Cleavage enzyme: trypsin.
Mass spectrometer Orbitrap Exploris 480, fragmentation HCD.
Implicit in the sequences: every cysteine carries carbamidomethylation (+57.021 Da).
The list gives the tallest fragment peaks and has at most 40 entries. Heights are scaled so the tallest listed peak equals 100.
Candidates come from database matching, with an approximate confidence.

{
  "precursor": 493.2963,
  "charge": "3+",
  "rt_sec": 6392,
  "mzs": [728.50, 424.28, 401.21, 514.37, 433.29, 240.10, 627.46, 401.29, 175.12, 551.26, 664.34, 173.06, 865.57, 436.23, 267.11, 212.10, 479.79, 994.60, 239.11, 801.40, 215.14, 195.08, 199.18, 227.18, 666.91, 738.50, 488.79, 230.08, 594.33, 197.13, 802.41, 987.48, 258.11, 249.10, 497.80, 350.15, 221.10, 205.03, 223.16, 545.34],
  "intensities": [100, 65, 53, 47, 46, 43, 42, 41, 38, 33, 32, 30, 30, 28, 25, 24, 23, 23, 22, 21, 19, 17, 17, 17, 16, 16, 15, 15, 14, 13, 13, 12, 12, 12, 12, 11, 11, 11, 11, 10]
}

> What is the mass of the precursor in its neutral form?
From (m/z − 1.00728) × 3 we get 1476.867 Da.

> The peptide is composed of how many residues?
The peptide is 12 residues long.

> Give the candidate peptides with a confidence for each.
EQLLEHTLILIR (very strong)

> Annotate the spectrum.
| m/z | ion |
|---|---|
| 175.12 | y1 |
| 197.13 | internal-TL-H2O |
| 199.18 | internal-LL-CO |
| 215.14 | internal-TL |
| 221.10 | internal-HT-H2O |
| 227.18 | internal-LL |
| 239.11 | internal-HT |
| 240.10 | b2-H2O |
| 249.10 | internal-EH-H2O |
| 258.11 | b2 |
| 267.11 | internal-EH |
| 401.29 | y3 |
| 424.28 | y7-H2O++ |
| 433.29 | y7++ |
| 488.79 | y8-H2O++ |
| 497.80 | y8++ |
| 514.37 | y4 |
| 545.34 | y9-H2O++ |
| 627.46 | y5 |
| 728.50 | y6 |
| 865.57 | y7 |
| 994.60 | y8 |
Probably co-isolated: DGGFLSVHIDFNR, charge 3, m/z 492.91; its peaks: b2 173.06, b3 230.08, y3 436.23, y5 664.34, y6 801.40